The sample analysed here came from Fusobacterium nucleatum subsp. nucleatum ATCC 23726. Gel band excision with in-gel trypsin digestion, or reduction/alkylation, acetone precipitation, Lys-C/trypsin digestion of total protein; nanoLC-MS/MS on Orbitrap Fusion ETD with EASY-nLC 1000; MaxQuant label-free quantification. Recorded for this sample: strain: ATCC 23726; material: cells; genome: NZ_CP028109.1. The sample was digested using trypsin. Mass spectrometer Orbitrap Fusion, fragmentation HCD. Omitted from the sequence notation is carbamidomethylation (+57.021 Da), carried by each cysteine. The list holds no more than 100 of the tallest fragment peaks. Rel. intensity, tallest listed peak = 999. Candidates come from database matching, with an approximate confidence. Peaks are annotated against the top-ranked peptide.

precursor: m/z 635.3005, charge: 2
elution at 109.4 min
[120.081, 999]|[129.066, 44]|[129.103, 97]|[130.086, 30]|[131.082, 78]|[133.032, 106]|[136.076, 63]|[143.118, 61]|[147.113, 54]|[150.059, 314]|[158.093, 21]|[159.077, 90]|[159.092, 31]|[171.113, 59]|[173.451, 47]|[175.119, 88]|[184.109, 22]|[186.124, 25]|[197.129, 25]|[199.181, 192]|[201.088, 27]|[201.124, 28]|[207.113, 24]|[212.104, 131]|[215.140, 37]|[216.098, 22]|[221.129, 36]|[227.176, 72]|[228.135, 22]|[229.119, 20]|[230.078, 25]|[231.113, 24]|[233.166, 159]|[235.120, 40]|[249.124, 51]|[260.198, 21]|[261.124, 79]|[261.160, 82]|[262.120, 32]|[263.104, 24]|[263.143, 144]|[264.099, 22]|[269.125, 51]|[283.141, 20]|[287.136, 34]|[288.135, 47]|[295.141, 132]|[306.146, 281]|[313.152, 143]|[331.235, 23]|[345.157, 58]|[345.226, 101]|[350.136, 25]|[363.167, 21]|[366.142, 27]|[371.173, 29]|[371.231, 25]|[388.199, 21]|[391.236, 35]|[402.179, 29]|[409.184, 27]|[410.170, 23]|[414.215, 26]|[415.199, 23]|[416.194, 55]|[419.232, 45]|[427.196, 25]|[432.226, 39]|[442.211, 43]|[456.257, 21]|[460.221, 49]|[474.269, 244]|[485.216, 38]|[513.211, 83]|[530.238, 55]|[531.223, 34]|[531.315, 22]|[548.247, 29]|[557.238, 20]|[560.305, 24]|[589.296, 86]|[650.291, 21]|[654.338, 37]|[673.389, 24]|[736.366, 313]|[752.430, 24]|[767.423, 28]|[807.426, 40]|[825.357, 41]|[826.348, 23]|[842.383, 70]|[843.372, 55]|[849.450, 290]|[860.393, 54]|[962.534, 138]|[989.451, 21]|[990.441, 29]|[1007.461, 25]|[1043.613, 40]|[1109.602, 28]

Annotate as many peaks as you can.
immonium F (120.081), b2 (129.066), y1 (150.059), a3 (158.093), y2 (263.143), b4-H2O (269.125), b4 (287.136), internal GTF-H2O (288.135), internal PNT-H2O (295.141), internal GTF (306.146), internal PNT (313.152), internal TFN-H2O (345.157), internal TFN (363.167), b5-H2O (416.194), internal NPNT (427.196), internal TFNP (460.221), b6-H2O (530.238), b6-NH3 (531.223), b6 (548.247), b9-H2O (842.383), b9-NH3 (843.372), b9 (860.393), b10-H2O (989.451), b10-NH3 (990.441), b10 (1007.461)

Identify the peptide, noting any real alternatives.
GAGTFNPNTFLM (high, 99%)

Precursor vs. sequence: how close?
Compared with the calculated m/z (635.3003), the error amounts to +0.4 ppm.

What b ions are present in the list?
b2, b4, b6, b9 and b10.

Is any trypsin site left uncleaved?
There are none.